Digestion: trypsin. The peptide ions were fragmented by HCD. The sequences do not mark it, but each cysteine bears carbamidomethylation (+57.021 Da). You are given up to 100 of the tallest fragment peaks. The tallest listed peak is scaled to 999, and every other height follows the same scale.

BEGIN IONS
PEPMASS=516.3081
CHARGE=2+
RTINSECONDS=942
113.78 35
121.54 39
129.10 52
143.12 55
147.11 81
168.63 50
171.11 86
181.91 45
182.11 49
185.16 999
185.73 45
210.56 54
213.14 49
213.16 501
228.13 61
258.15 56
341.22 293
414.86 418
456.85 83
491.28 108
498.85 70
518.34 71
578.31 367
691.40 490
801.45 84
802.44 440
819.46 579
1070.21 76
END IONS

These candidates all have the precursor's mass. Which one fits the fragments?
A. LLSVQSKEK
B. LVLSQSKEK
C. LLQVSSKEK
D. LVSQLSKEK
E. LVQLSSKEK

Answer: E
b and y ion matches: 2 for A, 4 for B, 3 for C, 4 for D and 7 for E.

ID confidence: 99%
Peaks accounted for: 129.10 (y1-H2O); 147.11 (y1); 185.16 (a2); 213.16 (b2); 228.13 (int(VQ)); 258.15 (y2-H2O); 341.22 (b3); 491.28 (y4); 578.31 (y5); 691.40 (y6); 801.45 (y7-H2O); 819.46 (y7)